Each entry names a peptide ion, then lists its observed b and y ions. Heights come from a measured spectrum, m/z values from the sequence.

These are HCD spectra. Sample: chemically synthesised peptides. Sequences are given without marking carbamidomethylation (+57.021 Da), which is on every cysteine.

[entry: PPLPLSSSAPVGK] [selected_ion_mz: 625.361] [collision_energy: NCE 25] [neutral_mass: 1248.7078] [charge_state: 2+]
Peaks
147.113; 44% [y1]
195.113; 19% [b2]
204.134; 91% [y2]
308.197; 64% [b3]
400.255; 49% [y4]
471.766; 47% [y10^2]
528.308; 32% [y11^2]
576.835; 59% [y12^2]
732.389; 19% [y8]
779.430; 28% [b8]
850.467; 55% [b9]
942.525; 100% [y10]
1046.588; 50% [b11]
1055.609; 17% [y11]
1152.662; 15% [y12]

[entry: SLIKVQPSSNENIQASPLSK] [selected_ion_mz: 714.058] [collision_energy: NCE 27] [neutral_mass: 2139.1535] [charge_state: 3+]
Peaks
147.113; 13% [y1]
201.123; 30% [b2]
234.145; 19% [y2]
314.207; 12% [b3]
365.708; 6% [y7^2]
442.302; 6% [b4]
444.282; 63% [y4]
531.314; 45% [y5]
541.371; 22% [b5]
592.320; 31% [b11^2]
602.351; 67% [y6]
649.341; 21% [b12^2]
669.429; 93% [b6]
705.883; 53% [b13^2]
730.409; 100% [y7]
736.373; 29% [y14^2]
805.431; 9% [b15^2]
843.493; 34% [y8]
853.514; 14% [b8]
940.546; 14% [b9]
957.536; 37% [y9]
970.526; 12% [y18^2]
1054.589; 14% [b10]
1086.579; 10% [y10]
1183.632; 10% [b11]
1297.675; 21% [b12]

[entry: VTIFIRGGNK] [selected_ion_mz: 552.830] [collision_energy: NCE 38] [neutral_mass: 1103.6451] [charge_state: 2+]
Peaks
147.113; 21% [y1]
201.123; 26% [b2]
261.156; 8% [y2]
314.207; 2% [b3]
318.177; 2% [y3]
375.199; 8% [y4]
396.230; 9% [y7^2]
452.772; 13% [y8^2]
461.276; 1% [b4]
503.296; 11% [y9^2]
531.300; 11% [y5]
644.384; 29% [y6]
791.452; 100% [y7]
844.504; 1% [b8]
904.536; 54% [y8]
958.547; 5% [b9]
1005.584; 27% [y9]

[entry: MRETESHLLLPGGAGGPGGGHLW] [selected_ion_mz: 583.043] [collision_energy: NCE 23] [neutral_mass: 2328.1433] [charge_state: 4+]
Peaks
205.097; 5% [y1]
318.181; 3% [y2]
362.182; 100% [y7^2]
390.693; 21% [y8^2]
419.204; 9% [y9^2]
436.190; 2% [b7^2]
436.564; 1% [b11^3]
454.722; 2% [y10^2]
455.240; 1% [y3]
455.571; 3% [b12^3]
474.578; 9% [b13^3]
483.233; 1% [y11^2]
492.732; 5% [b8^2]
498.257; 11% [b14^3]
512.262; 2% [y4]
517.265; 9% [b15^3]
536.272; 3% [b16^3]
549.274; 12% [b9^2]
560.270; 2% [y13^2]
569.283; 7% [y5]
587.630; 1% [b18^3]
605.816; 33% [b10^2]
626.305; 18% [y6]
647.282; 1% [b5]
654.342; 1% [b11^2]
671.330; 1% [b21^3]
682.853; 5% [b12^2]
709.025; 1% [b22^3]
711.364; 69% [b13^2]
723.357; 39% [y7]
733.375; 2% [y22^3]
734.314; 1% [b6]
746.882; 18% [b14^2]
775.393; 14% [b15^2]
780.379; 6% [y8]
803.904; 47% [b16^2]
837.400; 8% [y9]
871.373; 1% [b7]
908.437; 1% [y10]
984.457; 1% [b8]
1022.480; 1% [y12]
1097.541; 4% [b9]
1099.559; 1% [y22^2]
1210.625; 15% [b10]

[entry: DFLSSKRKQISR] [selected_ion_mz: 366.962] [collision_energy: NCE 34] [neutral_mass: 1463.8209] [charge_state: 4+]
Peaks
175.119; 14% [y1]
262.151; 8% [y2]
263.103; 3% [b2]
305.866; 2% [y7^3]
316.198; 1% [y5^2]
334.877; 11% [y8^3]
363.888; 50% [y9^3]
375.235; 8% [y3]
394.248; 6% [y6^2]
401.582; 20% [y10^3]
450.605; 1% [y11^3]
458.296; 20% [y7^2]
501.812; 40% [y8^2]
503.294; 4% [y4]
545.328; 100% [y9^2]
601.870; 6% [y10^2]
631.389; 3% [y5]

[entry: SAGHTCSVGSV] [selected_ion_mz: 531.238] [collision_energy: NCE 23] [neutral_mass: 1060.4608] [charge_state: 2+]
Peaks
118.086; 32% [y1]
159.076; 3% [b2]
205.118; 51% [y2]
262.140; 57% [y3]
351.137; 2% [b7^2]
353.157; 4% [b4]
361.208; 8% [y4]
400.671; 8% [b8^2]
429.182; 19% [b9^2]
448.240; 4% [y5]
454.204; 4% [b5]
472.698; 58% [b10^2]
608.271; 2% [y6]
614.235; 9% [b6]
701.267; 18% [b7]
709.319; 2% [y7]
800.336; 100% [b8]
857.357; 63% [b9]
903.399; 6% [y9]
944.389; 43% [b10]

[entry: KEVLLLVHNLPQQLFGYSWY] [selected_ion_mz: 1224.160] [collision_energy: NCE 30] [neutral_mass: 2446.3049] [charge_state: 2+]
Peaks
182.081; 2% [y1]
258.145; 4% [b2]
357.213; 10% [b3]
368.160; 31% [y2]
455.193; 20% [y3]
470.297; 12% [b4]
583.381; 23% [b5]
618.256; 6% [y4]
675.277; 7% [y5]
692.919; 6% [b12^2]
696.465; 27% [b6]
756.948; 39% [b13^2]
795.534; 40% [b7]
813.490; 58% [b14^2]
822.346; 26% [y6]
887.025; 43% [b15^2]
915.535; 50% [b16^2]
932.593; 18% [b8]
935.430; 15% [y7]
997.067; 66% [b17^2]
1040.583; 49% [b18^2]
1046.636; 22% [b9]
1063.488; 4% [y8]
1133.623; 30% [b19^2]
1159.720; 100% [b10]
1256.772; 3% [b11]
1288.600; 32% [y10]
1384.831; 8% [b12]
1401.684; 2% [y11]
1512.890; 4% [b13]
1625.974; 3% [b14]

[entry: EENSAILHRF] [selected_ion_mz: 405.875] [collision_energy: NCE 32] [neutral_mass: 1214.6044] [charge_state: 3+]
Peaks
166.086; 53% [y1]
230.127; 12% [y3^2]
286.669; 14% [y4^2]
322.187; 16% [y2]
343.211; 17% [y5^2]
378.729; 6% [y6^2]
422.245; 6% [y7^2]
459.246; 74% [y3]
572.330; 100% [y4]
685.414; 38% [y5]
756.452; 16% [y6]
843.484; 6% [y7]

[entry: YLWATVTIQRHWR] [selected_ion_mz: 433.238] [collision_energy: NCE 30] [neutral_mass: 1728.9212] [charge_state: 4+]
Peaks
175.119; 15% [y1]
277.155; 10% [b2]
332.854; 3% [y7^3]
361.198; 2% [y2]
391.712; 16% [y5^2]
448.254; 23% [y6^2]
463.234; 5% [b3]
498.257; 6% [y3]
498.778; 100% [y7^2]
534.271; 7% [b4]
548.312; 32% [y8^2]
598.836; 35% [y9^2]
616.843; 3% [b10^2]
634.355; 64% [y10^2]
727.394; 3% [y11^2]

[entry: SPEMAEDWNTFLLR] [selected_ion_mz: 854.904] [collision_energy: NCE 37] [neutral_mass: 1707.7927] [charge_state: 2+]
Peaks
175.119; 60% [y1]
185.092; 59% [b2]
314.135; 100% [b3]
949.525; 71% [y7]
1064.552; 33% [y8]
1193.595; 34% [y9]
1264.632; 93% [y10]
1395.673; 47% [y11]

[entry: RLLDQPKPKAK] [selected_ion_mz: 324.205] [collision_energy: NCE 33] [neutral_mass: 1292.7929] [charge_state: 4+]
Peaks
147.113; 20% [y1]
218.150; 32% [y2]
222.152; 2% [y4^2]
223.487; 2% [y6^3]
270.192; 100% [b2]
334.726; 9% [y6^2]
346.245; 14% [y3]
383.277; 39% [b3]
443.298; 87% [y4]
498.303; 61% [b4]
571.393; 13% [y5]
668.445; 12% [y6]

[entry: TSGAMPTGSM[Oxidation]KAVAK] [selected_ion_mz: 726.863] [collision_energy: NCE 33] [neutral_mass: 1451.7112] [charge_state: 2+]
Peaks
147.113; 9% [y1]
189.087; 7% [b2]
218.150; 16% [y2]
246.108; 29% [b3]
317.146; 65% [b4]
317.218; 6% [y3]
448.186; 17% [b5]
454.747; 8% [y9^2]
503.273; 39% [y10^2]
568.794; 12% [y11^2]
618.292; 11% [b13^2]
632.823; 11% [y13^2]
807.439; 8% [y8]
908.487; 11% [y9]
1005.540; 100% [y10]
1136.580; 12% [y11]
1235.576; 4% [b13]

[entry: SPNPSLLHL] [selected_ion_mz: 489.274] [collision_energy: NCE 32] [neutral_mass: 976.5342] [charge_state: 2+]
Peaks
132.102; 6% [y1]
185.092; 47% [b2]
269.161; 86% [y2]
299.135; 7% [b3]
340.211; 21% [y6^2]
382.245; 24% [y3]
396.188; 2% [b4]
397.232; 3% [y7^2]
423.727; 5% [b8^2]
445.758; 14% [y8^2]
495.329; 9% [y4]
582.361; 18% [y5]
596.304; 3% [b6]
679.414; 100% [y6]
709.388; 5% [b7]
793.457; 26% [y7]
890.509; 1% [y8]

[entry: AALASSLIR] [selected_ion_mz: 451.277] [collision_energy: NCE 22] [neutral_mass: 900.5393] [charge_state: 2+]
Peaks
143.081; 25% [b2]
175.119; 5% [y1]
256.166; 47% [b3]
288.203; 5% [y2]
323.698; 1% [y6^2]
327.203; 20% [b4]
380.240; 56% [y7^2]
401.287; 5% [y3]
414.235; 4% [b5]
415.758; 6% [y8^2]
488.319; 18% [y4]
501.267; 1% [b6]
575.351; 93% [y5]
614.351; 1% [b7]
646.388; 100% [y6]
727.435; 1% [b8]
759.472; 47% [y7]
830.509; 3% [y8]